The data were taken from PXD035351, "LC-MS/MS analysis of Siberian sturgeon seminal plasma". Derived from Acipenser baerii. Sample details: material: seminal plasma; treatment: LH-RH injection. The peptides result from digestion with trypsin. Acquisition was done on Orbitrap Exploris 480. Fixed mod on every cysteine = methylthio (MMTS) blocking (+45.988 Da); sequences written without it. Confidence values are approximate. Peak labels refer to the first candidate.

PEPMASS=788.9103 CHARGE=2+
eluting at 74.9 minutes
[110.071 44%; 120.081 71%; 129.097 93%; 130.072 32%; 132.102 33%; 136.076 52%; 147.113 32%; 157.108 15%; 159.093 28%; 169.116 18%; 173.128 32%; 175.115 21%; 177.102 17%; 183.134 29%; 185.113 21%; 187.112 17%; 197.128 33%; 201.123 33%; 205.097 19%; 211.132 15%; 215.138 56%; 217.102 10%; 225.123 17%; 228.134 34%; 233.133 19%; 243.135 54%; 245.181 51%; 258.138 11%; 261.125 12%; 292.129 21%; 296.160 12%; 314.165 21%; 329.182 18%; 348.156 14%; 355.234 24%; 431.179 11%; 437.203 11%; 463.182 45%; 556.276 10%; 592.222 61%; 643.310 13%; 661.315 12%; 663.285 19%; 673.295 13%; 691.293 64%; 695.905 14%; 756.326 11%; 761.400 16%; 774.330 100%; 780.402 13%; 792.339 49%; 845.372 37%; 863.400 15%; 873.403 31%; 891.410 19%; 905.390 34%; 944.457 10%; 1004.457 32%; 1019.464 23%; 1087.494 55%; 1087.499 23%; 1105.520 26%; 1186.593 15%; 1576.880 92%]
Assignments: y1 (132.102); b2 (243.135); b6 (661.315); b8 (905.390); b9 (1004.457); b10 (1105.520); y3-H2O (355.234); b2-H2O (225.123); b3-H2O (296.160); b5-H2O (556.276); b6-H2O (643.310); b10-H2O (1087.494); a2 (215.138); p-NH3^2+ (780.402); int(TVQ) (329.182); int(PYS) (348.156); int(SDEV) (431.179); int(PYSD) (463.182); int(PYSDE) (592.222); int(PYSDEV) (691.293); imm(Y) (136.076)
Matches:
1) ELAPYSDEVTVQIL (99%)
Monoisotopic mass: 1575.8032 Da
Precursor error: +1.8 ppm
Share of listed intensity explained: 34%
Cleavages seen: 6 of 13
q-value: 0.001
Precursor neutral mass: 1575.806 Da